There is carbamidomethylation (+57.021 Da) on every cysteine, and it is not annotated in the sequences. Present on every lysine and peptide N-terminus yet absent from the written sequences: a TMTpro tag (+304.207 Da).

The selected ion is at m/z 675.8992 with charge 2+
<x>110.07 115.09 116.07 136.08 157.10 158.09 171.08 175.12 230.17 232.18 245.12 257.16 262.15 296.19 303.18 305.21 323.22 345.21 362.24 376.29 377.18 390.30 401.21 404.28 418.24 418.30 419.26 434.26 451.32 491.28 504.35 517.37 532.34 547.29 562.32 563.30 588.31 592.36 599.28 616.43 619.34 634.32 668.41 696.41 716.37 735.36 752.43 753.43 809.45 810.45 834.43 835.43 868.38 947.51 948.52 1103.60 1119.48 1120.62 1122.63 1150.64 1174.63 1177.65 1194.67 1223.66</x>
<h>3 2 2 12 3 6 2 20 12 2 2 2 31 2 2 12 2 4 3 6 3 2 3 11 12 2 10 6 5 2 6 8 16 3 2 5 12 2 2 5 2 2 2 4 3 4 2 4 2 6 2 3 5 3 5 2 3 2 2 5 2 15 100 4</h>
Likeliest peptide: VIVTSESGVR (0.99)
Modifications: only the fixed ones
Formula: C52[13C]7H104N14[15N]2O19
Monoisotopic mass: 1349.7839 Da
Bonds covered: 7 of 9
Order not shown by the fragments: S7-V9
Fragment annotation: {"175.12": "y1", "418.24": "y4", "305.21": "cleaved tag", "404.28": "b1", "517.37": "b2", "376.29": "a1", "158.09": "y1-NH3", "616.43": "b3", "735.36": "y7", "401.21": "y4-NH3", "947.51": "y9", "547.29": "y5", "634.32": "y6", "834.43": "y8", "257.16": "y2-NH3"}

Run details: The sample was sourced from Mus musculus. The study asks whether the phosphatases Phlpp1 and Phlpp2 regulate endochondral ossification and how their loss changes chondrocyte signaling. Chondrocytes from wild type, Phlpp1-/-, Phlpp2-/- and Phlpp1/2 double knockout mice were profiled by TMTpro-multiplexed total and phospho-proteomics, alongside transcriptomics. The enzyme used for digestion was trypsin. Mass spectrometer used: Orbitrap Fusion Lumos.